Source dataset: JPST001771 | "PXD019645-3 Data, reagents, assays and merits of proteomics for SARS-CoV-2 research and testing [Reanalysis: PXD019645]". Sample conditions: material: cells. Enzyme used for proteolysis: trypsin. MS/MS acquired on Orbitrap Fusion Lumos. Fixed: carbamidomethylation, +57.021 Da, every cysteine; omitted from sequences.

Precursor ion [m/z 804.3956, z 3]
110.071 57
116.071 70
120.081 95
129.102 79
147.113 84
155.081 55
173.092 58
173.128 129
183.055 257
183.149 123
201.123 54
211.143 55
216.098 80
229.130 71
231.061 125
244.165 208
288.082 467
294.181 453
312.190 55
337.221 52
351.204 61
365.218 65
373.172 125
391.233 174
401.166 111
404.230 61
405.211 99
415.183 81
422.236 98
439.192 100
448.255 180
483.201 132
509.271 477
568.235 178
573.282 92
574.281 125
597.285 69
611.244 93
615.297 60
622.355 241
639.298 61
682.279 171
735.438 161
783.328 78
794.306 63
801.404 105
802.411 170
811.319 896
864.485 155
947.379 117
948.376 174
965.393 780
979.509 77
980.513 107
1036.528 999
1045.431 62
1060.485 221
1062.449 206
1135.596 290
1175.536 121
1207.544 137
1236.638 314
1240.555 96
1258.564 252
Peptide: AETHENEPGPLTVGDELLSQFK
Confidence in the match: high
Mods: none
Elemental formula: C105H163N27O38
Theoretical neutral mass: 2410.1652 Da
Measured neutral mass: 2410.165 Da
Explained peaks:
m/z 110.071: imm. H
m/z 120.081: imm. F
m/z 129.102: y1-H2O
m/z 147.113: y1
m/z 155.081: PG internal
m/z 173.092: a2
m/z 173.128: TV-CO internal
m/z 183.149: PL-CO internal
m/z 201.123: TV internal
m/z 211.143: PL internal
m/z 216.098: SQ internal
m/z 294.181: y2
m/z 312.190: PLT internal
m/z 365.218: PGPL internal
m/z 373.172: TVGD internal
m/z 401.166: VGDE internal
m/z 404.230: y3-H2O
m/z 405.211: y3-NH3
m/z 415.183: GDEL internal
m/z 422.236: y3
m/z 439.192: b4
m/z 483.201: b9++
m/z 509.271: y4
m/z 568.235: b5
m/z 622.355: y5
m/z 682.279: b6
m/z 735.438: y6
m/z 783.328: a7
m/z 811.319: b7
m/z 864.485: y7
m/z 947.379: b9-H2O
m/z 948.376: b9-NH3
m/z 965.393: b9
m/z 979.509: y8
m/z 1036.528: y9
m/z 1062.449: b10
m/z 1135.596: y10
m/z 1175.536: b11
m/z 1236.638: y11
m/z 1258.564: b12-H2O